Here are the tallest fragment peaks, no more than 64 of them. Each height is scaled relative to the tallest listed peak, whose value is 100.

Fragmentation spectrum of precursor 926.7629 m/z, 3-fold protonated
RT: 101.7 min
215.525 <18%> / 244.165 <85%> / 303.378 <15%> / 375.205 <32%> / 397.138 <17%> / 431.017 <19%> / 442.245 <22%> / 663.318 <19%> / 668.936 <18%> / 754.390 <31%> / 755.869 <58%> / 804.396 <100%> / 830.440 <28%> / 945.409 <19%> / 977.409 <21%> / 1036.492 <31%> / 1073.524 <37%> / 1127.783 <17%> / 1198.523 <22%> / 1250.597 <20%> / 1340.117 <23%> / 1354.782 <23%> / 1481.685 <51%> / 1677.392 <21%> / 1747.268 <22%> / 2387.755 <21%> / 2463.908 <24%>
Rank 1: VGSEEEGYPLHVSGYTGDAGDALVMPK
Match confidence: fairly confident
Chemical formula: C121H184N30O43S
Matched intensity: 34%
Protein: Fibrinogen alpha chain (fga, A0A671UFZ0)
Residues: 604-630
Organism: Sparus aurata
Assignments: 244.165: y2, 375.205: y3, 830.440: y8, 1073.524: y11, 1198.523: b11, 1340.117: y26++, 1481.685: y15

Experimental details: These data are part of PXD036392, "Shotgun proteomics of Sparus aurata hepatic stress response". Sample species: Sparus aurata. Sample details: material: liver; trial: overcrowding; time: 54 days. The protease used was trypsin. Source instrument: Q Exactive.